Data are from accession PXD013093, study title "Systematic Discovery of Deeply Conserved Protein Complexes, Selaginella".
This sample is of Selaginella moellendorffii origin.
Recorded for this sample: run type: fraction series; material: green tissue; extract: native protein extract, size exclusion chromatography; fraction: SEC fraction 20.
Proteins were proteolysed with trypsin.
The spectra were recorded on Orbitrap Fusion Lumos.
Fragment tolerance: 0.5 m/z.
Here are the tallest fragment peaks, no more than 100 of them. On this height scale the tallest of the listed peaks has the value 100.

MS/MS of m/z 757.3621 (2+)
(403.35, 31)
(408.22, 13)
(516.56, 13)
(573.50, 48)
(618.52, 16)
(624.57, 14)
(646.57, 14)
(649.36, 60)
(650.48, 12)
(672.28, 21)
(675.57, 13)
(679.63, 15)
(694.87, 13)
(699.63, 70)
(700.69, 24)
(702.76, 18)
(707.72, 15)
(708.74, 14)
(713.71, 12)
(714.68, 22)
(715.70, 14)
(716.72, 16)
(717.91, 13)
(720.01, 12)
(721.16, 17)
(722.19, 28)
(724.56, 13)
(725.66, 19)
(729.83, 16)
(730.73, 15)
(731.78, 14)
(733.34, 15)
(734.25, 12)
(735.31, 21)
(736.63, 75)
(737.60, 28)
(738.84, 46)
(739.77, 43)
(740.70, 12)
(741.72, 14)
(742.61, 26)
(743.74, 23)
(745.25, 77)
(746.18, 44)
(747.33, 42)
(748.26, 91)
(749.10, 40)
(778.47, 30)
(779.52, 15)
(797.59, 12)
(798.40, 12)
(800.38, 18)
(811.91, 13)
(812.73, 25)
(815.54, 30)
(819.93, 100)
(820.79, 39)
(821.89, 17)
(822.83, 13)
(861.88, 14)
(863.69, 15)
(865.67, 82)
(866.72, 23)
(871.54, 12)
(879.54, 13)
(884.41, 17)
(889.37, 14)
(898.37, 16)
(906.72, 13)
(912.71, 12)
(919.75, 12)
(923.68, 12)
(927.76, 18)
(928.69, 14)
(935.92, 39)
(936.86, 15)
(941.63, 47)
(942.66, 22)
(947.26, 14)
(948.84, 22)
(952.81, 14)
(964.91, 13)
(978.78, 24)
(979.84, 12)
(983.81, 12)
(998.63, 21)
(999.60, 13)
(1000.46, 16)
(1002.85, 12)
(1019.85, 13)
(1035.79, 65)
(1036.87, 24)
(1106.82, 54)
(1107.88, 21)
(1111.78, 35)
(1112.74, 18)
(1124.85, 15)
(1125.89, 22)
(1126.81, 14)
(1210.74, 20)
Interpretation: DYEAGLEYGIVER
Match confidence: firm, 99%
Formula: C67H100N16O24 | Intensity explained: 36% | Cleavages seen: 9 of 12 | Neutral mass: 1512.710 Da | Residues whose order the peaks leave open: D1-E3, E12-R13
Fragment matches:
403.35	y3
516.56	y4
573.50	y5
736.63	y6
865.67	y7
978.78	y8
1035.79	y9
1106.82	y10
649.36	b6
778.47	b7
941.63	b8
998.63	b9
1111.78	b10
1210.74	b11
748.26	parent-H2O^2
650.48	b6+i
737.60	y6+i
779.52	b7+i
866.72	y7+i
942.66	b8+i
979.84	y8+i
999.60	b9+i
1036.87	y9+i
1107.88	y10+i
1112.74	b10+i